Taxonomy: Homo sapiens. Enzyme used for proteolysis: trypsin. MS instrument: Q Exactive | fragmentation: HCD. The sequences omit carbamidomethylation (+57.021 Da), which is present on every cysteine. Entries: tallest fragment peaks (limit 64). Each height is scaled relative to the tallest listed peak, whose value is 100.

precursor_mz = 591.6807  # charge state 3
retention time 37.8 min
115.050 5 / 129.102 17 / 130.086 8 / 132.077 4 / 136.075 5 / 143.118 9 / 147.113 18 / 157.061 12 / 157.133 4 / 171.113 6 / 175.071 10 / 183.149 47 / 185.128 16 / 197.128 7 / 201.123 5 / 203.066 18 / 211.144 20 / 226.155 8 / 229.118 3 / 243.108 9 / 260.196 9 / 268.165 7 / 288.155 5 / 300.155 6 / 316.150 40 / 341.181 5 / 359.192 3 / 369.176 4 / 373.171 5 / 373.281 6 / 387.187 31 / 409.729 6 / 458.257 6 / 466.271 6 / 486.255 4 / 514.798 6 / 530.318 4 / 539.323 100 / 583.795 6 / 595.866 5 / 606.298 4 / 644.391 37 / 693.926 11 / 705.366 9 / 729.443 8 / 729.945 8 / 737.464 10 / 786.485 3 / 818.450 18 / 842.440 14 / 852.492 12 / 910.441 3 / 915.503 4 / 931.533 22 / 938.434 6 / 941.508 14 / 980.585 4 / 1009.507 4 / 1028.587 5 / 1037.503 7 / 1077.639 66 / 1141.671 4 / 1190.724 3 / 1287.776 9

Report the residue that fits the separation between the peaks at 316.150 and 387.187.
Observed difference: 71.037. Matching residue: alanine (A). Residue mass: 71.037.

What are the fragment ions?
129.102 is y1-H2O, 130.086 is y1-NH3, 143.118 is internal AV-CO, 147.113 is y1, 157.133 is internal IA-CO, 171.113 is internal AV, 175.071 is a2, 183.149 is internal PI-CO, 185.128 is internal IA, 197.128 is internal VP, 201.123 is internal DI-CO, 203.066 is b2, 211.144 is internal PI, 226.155 is internal PK, 229.118 is internal DI, 260.196 is y2, 268.165 is internal AVP, 288.155 is a3, 300.155 is internal DIA, 316.150 is b3, 341.181 is internal PKD, 359.192 is a4, 369.176 is b4-H2O, 373.281 is y3, 387.187 is b4, 458.257 is a5, 486.255 is b5, 530.318 is y9-H2O 2+, 539.323 is y9 2+, 595.866 is y10 2+, 606.298 is internal PKDHQ, 644.391 is y11 2+, 693.926 is y12 2+, 705.366 is internal PKDHQV, 729.443 is y13 2+, 729.945 is y13 2+ 13C, 737.464 is y6, 852.492 is y7, 980.585 is y8, 1077.639 is y9, 1190.724 is y10, 1287.776 is y11

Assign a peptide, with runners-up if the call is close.
SDIAVPIPKDHQVLIK
P(correct): 0.99
Close rivals: none in contention

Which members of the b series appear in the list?
b2, b3, b4 and b5.